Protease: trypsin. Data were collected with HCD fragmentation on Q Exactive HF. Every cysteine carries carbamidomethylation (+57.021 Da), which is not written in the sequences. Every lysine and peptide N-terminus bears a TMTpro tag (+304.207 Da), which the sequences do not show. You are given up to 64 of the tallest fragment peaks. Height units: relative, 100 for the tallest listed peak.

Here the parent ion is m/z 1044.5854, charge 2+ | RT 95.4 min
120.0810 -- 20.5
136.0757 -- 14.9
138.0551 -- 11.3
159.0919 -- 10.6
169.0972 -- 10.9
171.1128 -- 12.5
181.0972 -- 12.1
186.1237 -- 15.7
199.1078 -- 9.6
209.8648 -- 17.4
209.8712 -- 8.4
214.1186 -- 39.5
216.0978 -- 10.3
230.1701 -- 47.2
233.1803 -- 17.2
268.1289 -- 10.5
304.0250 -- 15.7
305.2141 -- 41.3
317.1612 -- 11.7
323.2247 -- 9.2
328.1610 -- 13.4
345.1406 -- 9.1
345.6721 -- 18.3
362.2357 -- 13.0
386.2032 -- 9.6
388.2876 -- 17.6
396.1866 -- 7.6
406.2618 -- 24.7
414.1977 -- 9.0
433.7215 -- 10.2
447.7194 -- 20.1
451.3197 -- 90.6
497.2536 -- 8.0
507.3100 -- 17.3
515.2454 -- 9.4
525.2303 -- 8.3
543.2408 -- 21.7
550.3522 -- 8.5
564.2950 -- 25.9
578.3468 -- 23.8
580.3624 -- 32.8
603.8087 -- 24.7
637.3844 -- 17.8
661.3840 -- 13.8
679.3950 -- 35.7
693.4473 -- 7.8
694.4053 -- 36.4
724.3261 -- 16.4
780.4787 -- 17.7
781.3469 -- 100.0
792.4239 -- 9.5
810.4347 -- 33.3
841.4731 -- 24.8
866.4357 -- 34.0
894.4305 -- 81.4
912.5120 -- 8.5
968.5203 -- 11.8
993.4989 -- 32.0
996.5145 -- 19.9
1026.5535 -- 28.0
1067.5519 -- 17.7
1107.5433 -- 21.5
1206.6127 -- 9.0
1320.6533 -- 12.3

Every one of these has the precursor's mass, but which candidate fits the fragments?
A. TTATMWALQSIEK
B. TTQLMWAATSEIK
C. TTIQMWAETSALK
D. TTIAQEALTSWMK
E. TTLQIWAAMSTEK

Chosen: A (TTATMWALQSIEK).

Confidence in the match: almost certain
Peak labels: y(1) = 451.3197, y(2) = 580.3624, y(3) = 693.4473, y(4) = 780.4787, b(1) = 406.2618, b(2) = 507.3100, b(3) = 578.3468, b(4) = 679.3950, b(5) = 810.4347, b(6) = 996.5145, b(7) = 1067.5519, b(4)-H2O = 661.3840, b(5)-H2O = 792.4239, a(3) = 550.3522, a(6) = 968.5203, imm(W) = 159.0919, whole tag = 305.2141